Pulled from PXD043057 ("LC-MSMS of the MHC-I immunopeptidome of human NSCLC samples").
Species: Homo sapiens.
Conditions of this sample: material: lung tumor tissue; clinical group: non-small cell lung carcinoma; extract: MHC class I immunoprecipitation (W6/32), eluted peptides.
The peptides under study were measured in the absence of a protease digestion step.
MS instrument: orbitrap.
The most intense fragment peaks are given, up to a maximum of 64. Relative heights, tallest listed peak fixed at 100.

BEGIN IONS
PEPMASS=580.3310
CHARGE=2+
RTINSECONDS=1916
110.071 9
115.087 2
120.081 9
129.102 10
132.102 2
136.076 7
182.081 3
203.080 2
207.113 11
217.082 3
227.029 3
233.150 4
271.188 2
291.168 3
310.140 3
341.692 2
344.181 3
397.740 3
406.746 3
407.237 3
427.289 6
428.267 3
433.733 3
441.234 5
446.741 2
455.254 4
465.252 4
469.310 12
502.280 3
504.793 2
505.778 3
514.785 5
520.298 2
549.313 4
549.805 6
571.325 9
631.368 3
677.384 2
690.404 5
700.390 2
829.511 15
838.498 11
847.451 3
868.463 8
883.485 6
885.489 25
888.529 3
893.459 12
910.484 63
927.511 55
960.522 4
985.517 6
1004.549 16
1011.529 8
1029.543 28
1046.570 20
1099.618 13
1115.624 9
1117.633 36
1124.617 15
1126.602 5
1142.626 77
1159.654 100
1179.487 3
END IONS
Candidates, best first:
  RRRELTDTL	high
Elemental formula: C47H86N18O16 | Calculated monoisotopic mass: 1158.6469 Da | Precursor error: +0.5 ppm | Intensity explained: 40% | Backbone bonds with an ion: 6 of 8 | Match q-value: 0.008 | Species: Homo sapiens | Precursor neutral mass: 1158.647 Da | Residues whose order the peaks leave open: E4-T6
What each peak is:
precursor: 1159.65
b7-NH3: 910.48
b7: 927.51
b3: 469.31
precursor-H2O²⁺: 571.33
b8-NH3: 1011.53
b8²⁺: 514.79
y2: 233.15
b7-H2O²⁺: 455.25
b6²⁺: 406.75
y7: 847.45
internal ELT: 344.18
b6-H2O²⁺: 397.74
b8-H2O²⁺: 505.78
y8²⁺: 502.28
b4-NH3²⁺: 291.17
y1: 132.10